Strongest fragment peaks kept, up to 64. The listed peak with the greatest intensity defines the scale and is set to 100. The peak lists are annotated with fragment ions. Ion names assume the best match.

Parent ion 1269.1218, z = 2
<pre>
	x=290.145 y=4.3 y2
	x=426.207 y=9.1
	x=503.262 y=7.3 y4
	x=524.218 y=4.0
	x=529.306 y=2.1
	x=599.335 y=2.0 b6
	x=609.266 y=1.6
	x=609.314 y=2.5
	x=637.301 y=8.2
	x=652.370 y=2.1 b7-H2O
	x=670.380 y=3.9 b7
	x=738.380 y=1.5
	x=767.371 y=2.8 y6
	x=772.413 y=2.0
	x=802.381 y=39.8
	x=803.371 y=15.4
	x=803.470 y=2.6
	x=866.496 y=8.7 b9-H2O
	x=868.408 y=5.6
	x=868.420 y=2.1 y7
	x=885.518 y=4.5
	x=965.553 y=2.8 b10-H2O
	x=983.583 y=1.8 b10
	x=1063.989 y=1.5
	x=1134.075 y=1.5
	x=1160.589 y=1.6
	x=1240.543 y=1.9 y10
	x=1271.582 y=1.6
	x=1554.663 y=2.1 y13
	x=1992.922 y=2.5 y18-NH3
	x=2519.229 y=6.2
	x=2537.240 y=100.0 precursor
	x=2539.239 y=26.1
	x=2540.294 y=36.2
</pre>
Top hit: VLSLDAATIVGEQQDETTYNVDR
Estimated confidence: fairly confident, 90%
Modified residues: none | Elemental formula: C107H173N29O42 | Bond coverage: 8 of 22 | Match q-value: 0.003 | Order not shown by the fragments: V1-A6, T8-V10, G11-Q13, Q14-E16, T18-Y19, N20-V21, D22-R23

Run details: Peptides were produced with trypsin as the protease. MS/MS acquired on timsTOF HT.